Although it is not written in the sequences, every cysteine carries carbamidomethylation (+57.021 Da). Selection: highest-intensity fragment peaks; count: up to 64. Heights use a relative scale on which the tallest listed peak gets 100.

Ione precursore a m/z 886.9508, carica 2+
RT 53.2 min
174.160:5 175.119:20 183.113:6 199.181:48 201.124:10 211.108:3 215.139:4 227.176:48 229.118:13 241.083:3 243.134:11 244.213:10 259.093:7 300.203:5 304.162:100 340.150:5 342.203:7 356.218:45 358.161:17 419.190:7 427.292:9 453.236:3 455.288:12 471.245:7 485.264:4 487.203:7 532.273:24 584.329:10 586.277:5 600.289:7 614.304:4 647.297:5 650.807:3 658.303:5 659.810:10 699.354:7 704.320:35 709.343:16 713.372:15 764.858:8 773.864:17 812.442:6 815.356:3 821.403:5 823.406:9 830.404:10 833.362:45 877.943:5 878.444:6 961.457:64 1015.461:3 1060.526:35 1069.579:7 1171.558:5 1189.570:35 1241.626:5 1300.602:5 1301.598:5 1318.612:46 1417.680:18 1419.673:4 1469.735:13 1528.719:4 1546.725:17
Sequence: LLEVEEVKEGDIDER
Certainty: 99%
Modified residues: none
Chemical formula: C75H125N19O30
Error: +1.7 ppm
Bond coverage: 14 of 14
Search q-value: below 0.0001
From protein: Cortexillin II, putative (EHI_103430, C4LVI7)
Stretches of unproven order: none
Interpreted peaks:
174.160:5[unknown] 175.119:20[y1] 183.113:6[unknown] 199.181:48[a2] 201.124:10[internal EV-CO] 211.108:3[internal EV-H2O] 215.139:4[internal LE-CO] 227.176:48[b2] 229.118:13[internal EV] 241.083:3[internal EE-H2O] 243.134:11[internal LE] 244.213:10[unknown] 259.093:7[internal EE] 300.203:5[unknown] 304.162:100[y2] 340.150:5[internal EVE-H2O] 342.203:7[internal LEV] 356.218:45[b3] 358.161:17[internal EVE] 419.190:7[y3] 427.292:9[a4] 453.236:3[unknown] 455.288:12[b4] 471.245:7[internal LEVE] 485.264:4[unknown] 487.203:7[internal EVEE] 532.273:24[y4] 584.329:10[b5] 586.277:5[y10-H2O++] 600.289:7[unknown] 614.304:4[unknown] 647.297:5[y5] 650.807:3[y11-H2O++] 658.303:5[unknown] 659.810:10[y11++] 699.354:7[unknown] 704.320:35[y6] 709.343:16[y12++] 713.372:15[b6] 764.858:8[y13-H2O++] 773.864:17[y13++] 812.442:6[b7] 815.356:3[y7-H2O] 821.403:5[y14-H2O++] 823.406:9[unknown] 830.404:10[y14++] 833.362:45[y7] 877.943:5[parent-H2O++] 878.444:6[parent-NH3++] 961.457:64[y8] 1015.461:3[unknown] 1060.526:35[y9] 1069.579:7[b9] 1171.558:5[y10-H2O] 1189.570:35[y10] 1241.626:5[b11] 1300.602:5[y11-H2O] 1301.598:5[y11-H2O M+1] 1318.612:46[y11] 1417.680:18[y12] 1419.673:4[unknown] 1469.735:13[b13] 1528.719:4[y13-H2O] 1546.725:17[y13]

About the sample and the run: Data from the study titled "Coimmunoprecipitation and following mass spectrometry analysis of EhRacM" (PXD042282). The biological material was derived from Entamoeba histolytica HM-1:IMSS. Sample conditions: strain: HM-1:IMSS; material: trophozoites; genotype: empty vector (pEhEx-HA mock); treatment: DSP crosslinking; medium: BIS medium; extract: anti-HA co-immunoprecipitation eluate. Protease used: trypsin. Spectra from Orbitrap Fusion Lumos.